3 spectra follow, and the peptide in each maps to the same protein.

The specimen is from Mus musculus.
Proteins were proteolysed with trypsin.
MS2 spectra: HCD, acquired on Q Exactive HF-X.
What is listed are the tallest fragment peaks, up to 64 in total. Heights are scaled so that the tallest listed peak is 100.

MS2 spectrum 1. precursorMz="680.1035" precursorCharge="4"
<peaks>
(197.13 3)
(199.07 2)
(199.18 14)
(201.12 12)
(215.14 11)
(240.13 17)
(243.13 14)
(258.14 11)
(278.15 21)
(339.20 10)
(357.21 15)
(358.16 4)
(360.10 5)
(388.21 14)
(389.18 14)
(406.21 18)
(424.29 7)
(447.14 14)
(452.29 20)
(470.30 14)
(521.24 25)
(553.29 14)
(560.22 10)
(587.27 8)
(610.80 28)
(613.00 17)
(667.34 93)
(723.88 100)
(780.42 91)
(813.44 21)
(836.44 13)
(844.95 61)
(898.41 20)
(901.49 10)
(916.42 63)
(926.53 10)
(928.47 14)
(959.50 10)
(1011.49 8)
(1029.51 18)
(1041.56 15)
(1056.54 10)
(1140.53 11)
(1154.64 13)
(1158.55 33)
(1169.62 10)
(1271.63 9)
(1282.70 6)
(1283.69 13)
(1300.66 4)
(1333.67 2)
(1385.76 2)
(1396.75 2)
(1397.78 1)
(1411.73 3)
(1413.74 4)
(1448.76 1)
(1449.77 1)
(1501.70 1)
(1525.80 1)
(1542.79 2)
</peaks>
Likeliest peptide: EKVISDEDLELLLDRSDLIDQMK
Confidence: 0.99
Also possible: none in contention
Peak labels: y2 (278.15), y3 (406.21), y4 (521.24), y9++ (553.29), y10++ (610.80), y11 (1333.67), y11++ (667.34), y12++ (723.88), y13++ (780.42), y14++ (844.95), y15++ (901.49), b2 (258.14), b3 (357.21), b4 (470.30), b8 (916.42), b9 (1029.51), b10 (1158.55), b11 (1271.63), y3-NH3 (389.18), y14-NH3++ (836.44), b2-H2O (240.13), b3-H2O (339.20), b4-H2O (452.29), b8-H2O (898.41), b9-H2O (1011.49), b10-H2O (1140.53), int(IS) (201.12), int(LE-CO) (215.14), int(LE) (243.13), int(EDL) (358.16), int(DED) (360.10), int(SDED) (447.14)

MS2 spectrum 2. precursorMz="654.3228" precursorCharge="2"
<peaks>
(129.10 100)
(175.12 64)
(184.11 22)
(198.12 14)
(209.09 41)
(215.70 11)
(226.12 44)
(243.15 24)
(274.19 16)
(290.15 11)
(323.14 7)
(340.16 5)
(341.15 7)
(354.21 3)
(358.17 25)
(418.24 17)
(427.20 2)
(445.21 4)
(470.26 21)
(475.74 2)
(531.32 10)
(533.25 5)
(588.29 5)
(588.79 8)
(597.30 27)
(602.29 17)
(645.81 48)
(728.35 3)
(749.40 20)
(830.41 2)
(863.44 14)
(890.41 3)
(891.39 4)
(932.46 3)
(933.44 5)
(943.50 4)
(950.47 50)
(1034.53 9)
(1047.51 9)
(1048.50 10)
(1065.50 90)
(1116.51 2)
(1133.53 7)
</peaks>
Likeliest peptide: NKDSNSMIKDR
Confidence: 0.99
Also possible: none in contention
Peak labels: y1 (175.12), y2 (290.15), y3 (418.24), y4 (531.32), y6 (749.40), y7 (863.44), y8 (950.47), y8++ (475.74), y9 (1065.50), y9++ (533.25), y10++ (597.30), b2 (243.15), b3 (358.17), b4 (445.21), b8 (890.41), b10 (1133.53), y8-H2O (932.46), y8-NH3 (933.44), y10-H2O++ (588.29), y10-NH3++ (588.79), b2-NH3 (226.12), b3-H2O (340.16), b3-NH3 (341.15), b4-H2O (427.20), b10-NH3 (1116.51), precursor-NH3++ (645.81)

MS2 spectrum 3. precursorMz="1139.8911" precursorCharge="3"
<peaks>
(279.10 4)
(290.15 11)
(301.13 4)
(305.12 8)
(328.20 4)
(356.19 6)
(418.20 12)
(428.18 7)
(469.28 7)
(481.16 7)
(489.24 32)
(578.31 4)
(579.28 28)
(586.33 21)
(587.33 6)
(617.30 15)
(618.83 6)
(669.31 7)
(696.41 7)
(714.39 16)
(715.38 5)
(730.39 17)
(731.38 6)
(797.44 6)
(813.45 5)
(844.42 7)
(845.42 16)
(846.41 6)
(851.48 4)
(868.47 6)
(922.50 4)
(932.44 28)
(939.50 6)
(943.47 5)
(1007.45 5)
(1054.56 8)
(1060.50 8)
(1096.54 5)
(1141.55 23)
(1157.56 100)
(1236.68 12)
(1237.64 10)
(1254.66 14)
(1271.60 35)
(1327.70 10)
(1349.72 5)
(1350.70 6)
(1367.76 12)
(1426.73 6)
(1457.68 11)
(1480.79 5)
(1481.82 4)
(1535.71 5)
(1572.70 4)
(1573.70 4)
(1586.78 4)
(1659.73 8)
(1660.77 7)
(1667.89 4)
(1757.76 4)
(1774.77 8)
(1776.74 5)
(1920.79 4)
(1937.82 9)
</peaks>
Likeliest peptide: AGGLGINLTAADTVIIYDSDWNPQSDLQAQDR
Confidence: 0.99
Also possible: none in contention
Peak labels: y2 (290.15), y3 (418.20), y4 (489.24), y5 (617.30), y6 (730.39), y7 (845.42), y8 (932.44), y9 (1060.50), y10 (1157.56), y10++ (579.28), y11 (1271.60), y12 (1457.68), y13 (1572.70), y14 (1659.73), y15 (1774.77), y16 (1937.82), b5 (356.19), b6 (469.28), b8 (696.41), b9 (797.44), b12 (1054.56), b14 (1254.66), b15 (1367.76), y16-NH3 (1920.79), b11-NH3 (922.50), b14-NH3 (1237.64), a5 (328.20), int(YD) (279.10), int(WN) (301.13), int(PQSD) (428.18), int(YDSD) (481.16), y13 13C (1573.70)

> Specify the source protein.
Lymphocyte-specific helicase (Hells, Q60848).

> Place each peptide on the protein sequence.
NKDSNSMIKDR (159-169), AGGLGINLTAADTVIIYDSDWNPQSDLQAQDR (659-690), EKVISDEDLELLLDRSDLIDQMK (772-794).

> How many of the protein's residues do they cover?
Coverage 8% (66/821 residues).